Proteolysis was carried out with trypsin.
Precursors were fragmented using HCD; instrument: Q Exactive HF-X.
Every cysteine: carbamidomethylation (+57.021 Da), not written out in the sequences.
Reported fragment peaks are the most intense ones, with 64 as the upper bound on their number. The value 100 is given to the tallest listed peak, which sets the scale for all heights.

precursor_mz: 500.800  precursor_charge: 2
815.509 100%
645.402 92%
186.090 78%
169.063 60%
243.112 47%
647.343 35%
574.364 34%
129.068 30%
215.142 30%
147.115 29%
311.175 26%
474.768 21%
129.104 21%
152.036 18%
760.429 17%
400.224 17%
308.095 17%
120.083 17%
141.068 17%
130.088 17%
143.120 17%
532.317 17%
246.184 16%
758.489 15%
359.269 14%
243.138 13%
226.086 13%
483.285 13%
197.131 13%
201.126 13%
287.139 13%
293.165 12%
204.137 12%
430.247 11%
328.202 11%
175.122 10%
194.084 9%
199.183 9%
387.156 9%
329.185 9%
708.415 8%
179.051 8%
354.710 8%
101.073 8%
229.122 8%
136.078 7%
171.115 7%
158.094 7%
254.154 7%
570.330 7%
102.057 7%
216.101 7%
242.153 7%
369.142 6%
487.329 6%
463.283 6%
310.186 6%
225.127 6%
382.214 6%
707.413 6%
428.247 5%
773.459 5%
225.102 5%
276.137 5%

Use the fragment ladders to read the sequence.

The precursor ion (m/z 500.800, charge 2+) has a neutral mass of 999.585 Da.

y series, C-terminal residue first, counted from water plus a proton (19.018):
y1 147.115: +128.097 = K
y2 246.184: +99.069 = V
y3 359.269: +113.085 = L/I
y4 487.329: +128.060 = Q
y5 574.364: +87.035 = S
y6 645.402: +71.038 = A
y7 758.489: +113.087 = L/I
y8 815.509: +57.020 = G
Whole peptide (MH+) minus the last y ion: 185.08 = possibly A + N, or G + Q

b ladder, read from the N-terminal end, beginning with a proton (1.007):
b2 186.090: +185.083 = possibly A + N, or G + Q
b3 243.112: +57.022 = G

These singly charged ions give only part of the sequence: <185.083>GLASQLVK. Leu and Ile weigh the same, so both are written L.

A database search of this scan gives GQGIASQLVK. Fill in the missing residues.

The gap of 185.083 is GQ, calculated 185.080.
Calculated mass 999.571 Da; observed 999.585 Da.

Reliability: 0.99
Labelled peaks: 101.073 Imm-Q, 129.104 y1-H2O, 130.088 y1-NH3, 143.120 int GI-CO, 147.115 y1, 158.094 a2, 169.063 b2-NH3, 171.115 int GI, 186.090 b2, 216.101 int SQ, 225.102 b3-H2O, 226.086 b3-NH3, 242.153 int QL, 243.112 b3, 246.184 y2, 287.139 int ASQ, 311.175 int SQL-H2O, 329.185 int SQL, 359.269 y3, 400.224 int IASQ, 463.283 y9-H2O^2, 487.329 y4, 574.364 y5, 645.402 y6, 758.489 y7, 815.509 y8